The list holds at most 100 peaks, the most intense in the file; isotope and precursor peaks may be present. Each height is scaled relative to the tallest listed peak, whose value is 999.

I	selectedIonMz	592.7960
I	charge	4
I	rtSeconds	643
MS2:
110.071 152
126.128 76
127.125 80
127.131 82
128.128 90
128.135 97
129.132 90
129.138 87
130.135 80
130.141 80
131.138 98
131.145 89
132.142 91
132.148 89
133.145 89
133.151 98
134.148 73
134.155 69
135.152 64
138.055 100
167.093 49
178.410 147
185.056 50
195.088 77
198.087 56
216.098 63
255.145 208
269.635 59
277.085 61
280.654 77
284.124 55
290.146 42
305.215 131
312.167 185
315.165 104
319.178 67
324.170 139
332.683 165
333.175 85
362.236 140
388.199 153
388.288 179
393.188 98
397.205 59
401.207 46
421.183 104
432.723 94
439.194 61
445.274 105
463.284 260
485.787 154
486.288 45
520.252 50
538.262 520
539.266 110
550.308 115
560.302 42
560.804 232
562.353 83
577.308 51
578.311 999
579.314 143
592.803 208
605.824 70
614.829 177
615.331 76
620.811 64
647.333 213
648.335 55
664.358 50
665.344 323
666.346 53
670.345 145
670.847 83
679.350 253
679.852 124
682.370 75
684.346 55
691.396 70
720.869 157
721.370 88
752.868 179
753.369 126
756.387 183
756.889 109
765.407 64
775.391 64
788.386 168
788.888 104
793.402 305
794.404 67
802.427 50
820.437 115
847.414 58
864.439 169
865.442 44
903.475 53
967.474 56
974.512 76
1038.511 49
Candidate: (tmtpro)-GTDSQAM(ox)EEEK(tmtpro)PEGHV 0.99
Molecular formula: C86[13C]14H160N22[15N]4O37S
Monoisotopic mass: 2367.1510 Da
Error: +1.7 ppm
Explained intensity: 77%
Bond coverage: 13 of 15
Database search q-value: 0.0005
Protein match: Peptidyl-prolyl cis-trans isomerase FKBP5 (FKBP5, Q13451)
Order taken from the database: P12-E13, H15-V16
Fragment annotation: 255.145 [y2], 312.167 [y3], 538.262 [y5], 269.635 [y5^2], 485.787 [y6^2], 550.308 [y7^2], 614.829 [y8^2], 679.350 [y9^2], 752.868 [y10^2], 788.386 [y11^2], 362.236 [b1], 463.284 [b2], 578.311 [b3], 665.344 [b4], 793.402 [b5], 864.439 [b6], 520.252 [y5-H2O], 605.824 [y8-H2O^2], 670.345 [y9-H2O^2], 720.869 [y10-CH4SO^2], 756.387 [y11-CH4SO^2], 445.274 [b2-H2O], 560.302 [b3-H2O], 647.333 [b4-H2O], 775.391 [b5-H2O], 847.414 [b6-NH3], 765.407 [a5], 167.093 [internal GH-CO], 195.088 [internal GH], 198.087 [internal SQ-H2O], 216.098 [internal SQ], 277.085 [internal M(ox)E], 284.124 [internal PEG], 421.183 [internal PEGH], 562.353 [internal EK(tmtpro)], 691.396 [internal EEK(tmtpro)], 820.437 [internal EEEK(tmtpro)], 110.071 [imm(H)], 305.215 [whole tag], 126.128 [reporter ion], 127.125 [reporter ion], 127.131 [reporter ion], 128.128 [reporter ion], 128.135 [reporter ion], 129.132 [reporter ion], 129.138 [reporter ion], 130.135 [reporter ion], 130.141 [reporter ion], 131.138 [reporter ion], 131.145 [reporter ion], 132.142 [reporter ion], 132.148 [reporter ion], 133.145 [reporter ion], 133.151 [reporter ion], 134.148 [reporter ion], 134.155 [reporter ion], 135.152 [reporter ion], 486.288 [y6^2 isotope], 539.266 [y5 isotope], 579.314 [b3 isotope], 615.331 [y8^2 isotope], 648.335 [b4-H2O isotope], 666.346 [b4 isotope], 670.847 [y9-H2O^2 isotope], 679.852 [y9^2 isotope], 721.370 [y10-CH4SO^2 isotope], 753.369 [y10^2 isotope], 756.889 [y11-CH4SO^2 isotope], 788.888 [y11^2 isotope], 794.404 [b5 isotope], 865.442 [b6 isotope]

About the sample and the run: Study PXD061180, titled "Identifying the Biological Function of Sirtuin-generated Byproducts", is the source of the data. The sample was sourced from Homo sapiens. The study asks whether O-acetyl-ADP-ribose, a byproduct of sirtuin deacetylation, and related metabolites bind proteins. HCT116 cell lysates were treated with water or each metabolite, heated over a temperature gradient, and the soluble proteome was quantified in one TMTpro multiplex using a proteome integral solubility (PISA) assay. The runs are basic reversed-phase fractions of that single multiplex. Sample conditions: strain: HCT116; material: cell lysate; extract: soluble fraction after 48-58 °C heat gradient; multiplexed treatments: water control, O-acetyl-ADP-ribose, ADP-ribose, nicotinamide, NAD, AMP (1 mM each). The digestion used trypsin. Spectra from Orbitrap Fusion Lumos, fragmentation method HCD.